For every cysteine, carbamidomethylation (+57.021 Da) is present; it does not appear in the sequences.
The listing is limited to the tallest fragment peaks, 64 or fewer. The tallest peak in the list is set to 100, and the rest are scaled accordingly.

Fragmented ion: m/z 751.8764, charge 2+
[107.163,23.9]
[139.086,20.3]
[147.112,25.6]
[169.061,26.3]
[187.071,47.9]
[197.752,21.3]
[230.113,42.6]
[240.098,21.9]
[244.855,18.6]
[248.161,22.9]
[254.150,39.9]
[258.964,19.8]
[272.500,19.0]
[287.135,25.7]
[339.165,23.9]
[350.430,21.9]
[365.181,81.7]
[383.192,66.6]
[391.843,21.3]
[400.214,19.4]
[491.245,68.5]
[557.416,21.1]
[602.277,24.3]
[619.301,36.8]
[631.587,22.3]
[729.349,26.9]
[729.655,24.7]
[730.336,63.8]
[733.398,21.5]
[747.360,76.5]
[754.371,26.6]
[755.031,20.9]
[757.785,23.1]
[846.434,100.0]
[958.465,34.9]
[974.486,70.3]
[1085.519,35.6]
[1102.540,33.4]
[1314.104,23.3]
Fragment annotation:
- y1, 147.112
- y4, 491.245
- y5, 619.301
- y6, 747.360
- y7, 846.434
- y8, 974.486
- y9, 1102.540
- b2, 187.071
- y5-NH3, 602.277
- y6-H2O, 729.349
- y6-NH3, 730.336
- y6-H2O²⁺, 365.181
- y9-NH3, 1085.519
- b2-H2O, 169.061
- b4-H2O, 383.192
- internal TQ, 230.113
- internal GLTQ, 400.214
Sequence: EGLTQQVQQSQEK, 0.99
Calculated monoisotopic mass: 1501.7372 Da
Error: +0.7 ppm
Intensity explained: 62%
Bond coverage: 8 of 12
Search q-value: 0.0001
Protein: Protein phosphatase 1 regulatory subunit 21 (PPP1R21, A0A671YQL8)
Residues: 559-571
Precursor neutral mass: 1501.738 Da
Order not shown by the fragments: E1-G2, L3-T4, S10-E12

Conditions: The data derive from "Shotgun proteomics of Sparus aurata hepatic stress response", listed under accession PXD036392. The sample originates from Sparus aurata. Recorded for this sample: material: liver; trial: net handling; time: 45 days. Protease: trypsin. Note that the instrument was Q Exactive.